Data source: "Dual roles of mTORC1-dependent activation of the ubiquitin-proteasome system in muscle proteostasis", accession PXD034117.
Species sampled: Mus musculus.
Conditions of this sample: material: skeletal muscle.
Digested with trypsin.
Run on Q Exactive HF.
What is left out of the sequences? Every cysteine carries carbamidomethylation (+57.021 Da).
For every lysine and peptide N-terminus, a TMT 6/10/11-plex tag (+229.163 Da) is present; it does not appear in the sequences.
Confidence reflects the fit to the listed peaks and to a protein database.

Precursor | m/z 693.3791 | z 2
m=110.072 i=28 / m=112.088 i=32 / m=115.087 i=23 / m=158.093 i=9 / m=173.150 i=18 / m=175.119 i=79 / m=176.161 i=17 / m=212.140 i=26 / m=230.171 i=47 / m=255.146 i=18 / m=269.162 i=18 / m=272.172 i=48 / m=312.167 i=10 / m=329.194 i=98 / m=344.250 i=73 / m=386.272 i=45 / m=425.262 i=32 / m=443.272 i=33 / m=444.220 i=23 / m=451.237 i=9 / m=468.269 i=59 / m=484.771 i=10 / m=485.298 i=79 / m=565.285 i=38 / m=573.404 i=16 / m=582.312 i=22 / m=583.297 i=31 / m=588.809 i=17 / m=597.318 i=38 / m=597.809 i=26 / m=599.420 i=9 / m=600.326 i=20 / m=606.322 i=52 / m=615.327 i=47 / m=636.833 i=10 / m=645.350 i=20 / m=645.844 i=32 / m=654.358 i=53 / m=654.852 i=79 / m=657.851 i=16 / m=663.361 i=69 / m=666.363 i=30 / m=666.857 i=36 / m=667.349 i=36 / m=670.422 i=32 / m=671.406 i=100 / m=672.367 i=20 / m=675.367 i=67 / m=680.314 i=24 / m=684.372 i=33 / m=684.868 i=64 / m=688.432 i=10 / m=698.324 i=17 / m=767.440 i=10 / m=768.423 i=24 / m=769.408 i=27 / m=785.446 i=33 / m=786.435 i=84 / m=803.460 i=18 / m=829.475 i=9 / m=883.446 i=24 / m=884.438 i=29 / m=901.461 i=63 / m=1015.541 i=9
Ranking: {"RGLDDDRGPR": "high"}
Modified residues: only the fixed ones | Molecular formula: C53[13C]4H97N20[15N]O19 | Calculated monoisotopic mass: 1384.7374 Da | Precursor mass error: +4.5 ppm | Share of listed intensity explained: 53% | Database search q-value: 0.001 | Organism: Mus musculus | Observed mass: 1384.744 Da | Order not shown by the fragments: G2-D4
Assignments: imm R-NH3 = 112.088 | y1-NH3 = 158.093 | y1 = 175.119 | whole tag = 230.171 | y2-NH3 = 255.146 | y2 = 272.172 | y3-NH3 = 312.167 | y3 = 329.194 | b1 = 386.272 | b6 2+ = 451.237 | y4-NH3 = 468.269 | y4 = 485.298 | y5-H2O = 582.312 | y5-NH3 = 583.297 | b9-H2O 2+ = 597.318 | b9-NH3 2+ = 597.809 | y5 = 600.326 | b9 2+ = 606.322 | b4 = 671.406 | precursor-H2O 2+ = 684.372 | precursor-NH3 2+ = 684.868 | y6-NH3 = 698.324 | b5-H2O = 768.423 | b5-NH3 = 769.408 | b5 = 786.435 | b6-H2O = 883.446 | b6-NH3 = 884.438 | b6 = 901.461